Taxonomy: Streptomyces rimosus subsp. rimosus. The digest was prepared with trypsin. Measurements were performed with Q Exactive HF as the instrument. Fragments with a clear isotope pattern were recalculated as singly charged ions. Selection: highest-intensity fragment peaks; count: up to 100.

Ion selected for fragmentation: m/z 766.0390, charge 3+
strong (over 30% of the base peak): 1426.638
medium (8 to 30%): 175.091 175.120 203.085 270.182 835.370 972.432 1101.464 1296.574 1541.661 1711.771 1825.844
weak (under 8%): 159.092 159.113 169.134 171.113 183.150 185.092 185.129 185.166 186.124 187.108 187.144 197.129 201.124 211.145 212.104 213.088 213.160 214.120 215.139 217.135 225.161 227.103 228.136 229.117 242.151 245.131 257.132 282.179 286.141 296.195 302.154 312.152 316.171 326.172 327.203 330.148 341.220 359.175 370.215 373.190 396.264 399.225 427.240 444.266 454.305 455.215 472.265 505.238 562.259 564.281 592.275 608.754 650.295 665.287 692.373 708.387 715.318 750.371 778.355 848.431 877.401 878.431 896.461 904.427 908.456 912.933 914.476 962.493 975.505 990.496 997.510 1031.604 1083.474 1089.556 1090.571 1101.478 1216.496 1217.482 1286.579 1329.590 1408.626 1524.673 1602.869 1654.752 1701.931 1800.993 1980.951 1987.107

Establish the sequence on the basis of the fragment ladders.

Neutral precursor mass: 2295.095 Da, from m/z 766.0390 at charge 3+.

y series, read from the C-terminus, beginning at water plus a proton (19.018):
y1 175.120: +156.102 = R
y? 505.238: +330.118 = an unassigned stretch
y? 562.259: +57.021 = G
y? 835.370: +273.111 = a gap (could be C(+57.02) + L/I, or S + W, in either order)
y? 972.432: +137.062 = H
y? 1101.464: +129.032 = E
y? 1216.496: +115.032 = D
y? 1329.590: +113.094 = L/I
y? 1426.638: +97.048 = P
y? 1541.661: +115.023 = D
y? 1654.752: +113.091 = L/I
y? 1711.771: +57.019 = G
y? 1980.951: +269.180 = a gap (could be L/I + R, in either order)
Difference between MH+ and the last y ion: 315.15 = an unassigned stretch

The b-ion series, read from the N-terminus, with a start of 1.007 (one proton):
b2 203.085: +202.078 = a gap (could be A + M, or D + S, or T + T, in either order)
b3 316.171: +113.086 = L/I
b4 373.190: +57.019 = G
b5 472.265: +99.075 = V

Joining the ladders at b 472.265 and y 1711.771: 113.07 = L/I

So far the sequence reads [202.078 Da]LGVLGLDPLDEH[273.111 Da]G[330.118 Da]R, with masses in place of the unread parts. L = Leu or Ile.

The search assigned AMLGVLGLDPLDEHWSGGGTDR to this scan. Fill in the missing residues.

AM weighs 202.078, for the gap of 202.078.
WS weighs 273.111, for the gap of 273.111.
GGTD weighs 330.118, for the gap of 330.118.
Whole peptide: calculated 2295.095 Da, measured 2295.095.

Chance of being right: 99%
Peak labels: Imm-W (159.092), int LG (171.113), a2 (175.091), y1 (175.120), int PL-CO (183.150), int DP-CO (185.092), int VL-CO (185.166), int LD-CO (201.124), b2 (203.085), int PL (211.145), int DP (213.088), int VL (213.160), int LD (229.117), int ML (245.131), int LGV (270.182), int GLD (286.141), int MLG (302.154), b3 (316.171), int LDP (326.172), int GVLG (327.203), b4 (373.190), int LGLD (399.225), a5 (444.266), int PLDE (455.215), b5 (472.265), y5 (505.238), y6 (562.259), int PLDEH (592.275), y11++ (608.754), int PLDEHW (778.355), y8 (835.370), y17-NH3++ (904.427), y17++ (912.933), y9 (972.432), y10-H2O (1083.474), y10 (1101.464), y11 (1216.496), y12 (1329.590), y13-H2O (1408.626), y13 (1426.638), y14 (1541.661), y15 (1654.752), y16 (1711.771), y19 (1980.951)